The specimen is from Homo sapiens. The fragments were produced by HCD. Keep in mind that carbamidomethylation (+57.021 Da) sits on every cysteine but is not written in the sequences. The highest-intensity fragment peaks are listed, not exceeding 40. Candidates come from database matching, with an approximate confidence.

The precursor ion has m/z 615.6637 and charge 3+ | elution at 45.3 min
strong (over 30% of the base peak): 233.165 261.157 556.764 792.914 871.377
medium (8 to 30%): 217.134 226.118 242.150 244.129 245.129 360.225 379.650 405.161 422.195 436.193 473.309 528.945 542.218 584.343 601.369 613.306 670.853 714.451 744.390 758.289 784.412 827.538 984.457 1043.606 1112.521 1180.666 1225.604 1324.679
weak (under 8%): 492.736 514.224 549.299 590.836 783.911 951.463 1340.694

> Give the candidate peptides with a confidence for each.
FLPFCHSELIQLVNK
P(correct): 99%

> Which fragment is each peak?
360.225 (y3), 473.309 (y4), 601.369 (y5), 714.451 (y6), 827.538 (y7), 1043.606 (y9), 1180.666 (y10), 590.836 (y10(2+)), 1340.694 (y11), 670.853 (y11(2+)), 744.390 (y12(2+)), 528.945 (y13(3+)), 261.157 (b2), 792.914 (b13(2+)), 244.129 (y2-NH3), 584.343 (y5-NH3), 871.377 (b7-H2O), 436.193 (b7-H2O(2+)), 783.911 (b13-H2O(2+)), 784.412 (b13-NH3(2+)), 233.165 (a2), 217.134 (internal PF-CO), 242.150 (internal IQ), 245.129 (internal PF), 405.161 (internal PFC), 542.218 (internal PFCH), 758.289 (internal PFCHSE)